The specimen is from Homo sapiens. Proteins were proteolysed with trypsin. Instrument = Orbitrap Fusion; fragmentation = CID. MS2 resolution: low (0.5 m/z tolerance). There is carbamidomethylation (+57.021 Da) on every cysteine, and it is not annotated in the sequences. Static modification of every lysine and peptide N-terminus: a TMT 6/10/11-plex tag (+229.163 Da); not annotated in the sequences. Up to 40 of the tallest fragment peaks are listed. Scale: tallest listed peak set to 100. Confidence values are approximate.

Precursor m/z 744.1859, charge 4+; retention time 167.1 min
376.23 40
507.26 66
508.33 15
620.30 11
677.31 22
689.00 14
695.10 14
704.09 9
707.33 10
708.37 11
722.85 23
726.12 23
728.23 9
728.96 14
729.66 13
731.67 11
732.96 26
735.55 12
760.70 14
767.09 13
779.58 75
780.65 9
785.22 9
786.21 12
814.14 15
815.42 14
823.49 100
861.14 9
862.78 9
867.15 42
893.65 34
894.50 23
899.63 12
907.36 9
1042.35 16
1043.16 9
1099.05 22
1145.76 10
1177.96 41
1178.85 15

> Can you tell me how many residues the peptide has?
It has 21 residues.

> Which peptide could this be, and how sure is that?
YQNIWNINLQLRPSLITGIMK, near certain, 99%

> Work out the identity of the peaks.
376.23 is y1+, 507.26 is y2+, 620.30 is y3+, 677.31 is y4+, 729.66 is y11++, 907.36 is y14++, 815.42 is b11++, 893.65 is b12++, 1042.35 is b15++, 1099.05 is b16++, 1177.96 is b18++, 508.33 is y2+ isotope

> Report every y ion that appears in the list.
y1, y2, y3, y4, y11 and y14.

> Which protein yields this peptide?
Glutathione S-transferase kappa 1 (GSTK1, Q9Y2Q3), residues 29 to 49.

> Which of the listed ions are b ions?
b11, b12, b15, b16 and b18.